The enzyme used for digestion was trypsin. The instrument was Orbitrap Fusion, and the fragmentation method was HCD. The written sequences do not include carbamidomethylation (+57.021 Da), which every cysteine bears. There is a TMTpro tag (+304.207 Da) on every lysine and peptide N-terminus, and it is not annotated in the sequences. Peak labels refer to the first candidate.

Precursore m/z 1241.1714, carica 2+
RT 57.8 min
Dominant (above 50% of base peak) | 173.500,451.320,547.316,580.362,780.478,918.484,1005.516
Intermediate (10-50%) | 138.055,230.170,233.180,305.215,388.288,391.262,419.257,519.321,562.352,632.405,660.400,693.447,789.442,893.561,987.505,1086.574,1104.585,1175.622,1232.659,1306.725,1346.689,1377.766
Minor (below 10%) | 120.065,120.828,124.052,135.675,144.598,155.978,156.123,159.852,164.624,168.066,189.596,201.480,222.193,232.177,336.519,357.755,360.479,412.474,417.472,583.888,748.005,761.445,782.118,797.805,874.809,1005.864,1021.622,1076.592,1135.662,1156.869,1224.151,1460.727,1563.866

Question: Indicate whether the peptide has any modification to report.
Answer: Nope.

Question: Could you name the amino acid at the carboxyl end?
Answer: K = lysine.

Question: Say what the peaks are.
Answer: {"cleaved tag": 305.215, "a1": 391.262, "b1": 419.257, "y1": 451.320, "a2": 519.321, "b2": 547.316, "y2-H2O": 562.352, "y2": 580.362, "a3": 632.405, "b3": 660.400, "y3": 693.447, "a4": 761.445, "y4": 780.478, "b4": 789.442, "y5": 893.561, "b5": 918.484, "b6-H2O": 987.505, "b6": 1005.516, "y6": 1021.622, "a7": 1076.592, "b7-H2O": 1086.574, "b7": 1104.585, "y7": 1135.662, "b8": 1175.622, "y9": 1306.725, "b10": 1346.689, "y10": 1377.766, "b11": 1460.727, "y12": 1563.866}

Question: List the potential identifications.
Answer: {"NQLEESVAGNNQISLEK": "99%"}